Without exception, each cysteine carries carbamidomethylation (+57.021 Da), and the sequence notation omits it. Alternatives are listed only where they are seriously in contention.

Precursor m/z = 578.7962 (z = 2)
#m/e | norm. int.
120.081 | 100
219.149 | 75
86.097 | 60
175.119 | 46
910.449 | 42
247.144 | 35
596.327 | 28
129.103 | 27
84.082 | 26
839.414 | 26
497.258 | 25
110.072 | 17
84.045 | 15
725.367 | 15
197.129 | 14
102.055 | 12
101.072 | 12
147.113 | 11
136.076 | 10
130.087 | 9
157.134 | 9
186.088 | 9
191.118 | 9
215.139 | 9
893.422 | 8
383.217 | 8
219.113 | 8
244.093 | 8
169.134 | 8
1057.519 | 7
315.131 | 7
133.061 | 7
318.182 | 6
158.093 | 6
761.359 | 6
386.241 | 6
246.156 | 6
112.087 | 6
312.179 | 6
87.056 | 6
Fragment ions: 84.045 immonium E-H2O | 87.056 immonium N | 102.055 immonium E | 110.072 immonium H | 112.087 immonium R-NH3 | 120.081 immonium F | 158.093 y(1)-NH3 | 175.119 y(1) | 186.088 int AN | 191.118 int FA-CO | 219.113 int FA | 219.149 a(2) | 244.093 int NE | 247.144 b(2) | 312.179 y(2) | 315.131 int ANE | 318.182 b(3) | 383.217 y(3) | 497.258 y(4) | 596.327 y(5) | 725.367 y(6) | 839.414 y(7) | 893.422 y(8)-NH3 | 910.449 y(8) | 1057.519 y(9)
Proposed peptide: VFANEVNAHR
Certainty: 99%
Other contenders: none
Calculated monoisotopic mass: 1155.5785 Da | Mass error: -0.6 ppm | Intensity explained: 71% | Neutral mass: 1155.578 Da | Order not shown by the fragments: none

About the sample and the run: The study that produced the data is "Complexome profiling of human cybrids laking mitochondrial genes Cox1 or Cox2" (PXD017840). The sample originates from Homo sapiens. Conditions of this sample: run type: fraction series; strain: 143B osteosarcoma-derived cybrid; genotype: lacking mitochondrial MT-CO2 (Cox2); extract: blue-native gel slice, in-gel tryptic digest; fraction: 36. The proteins underwent trypsin digestion. These are HCD spectra acquired on Q Exactive.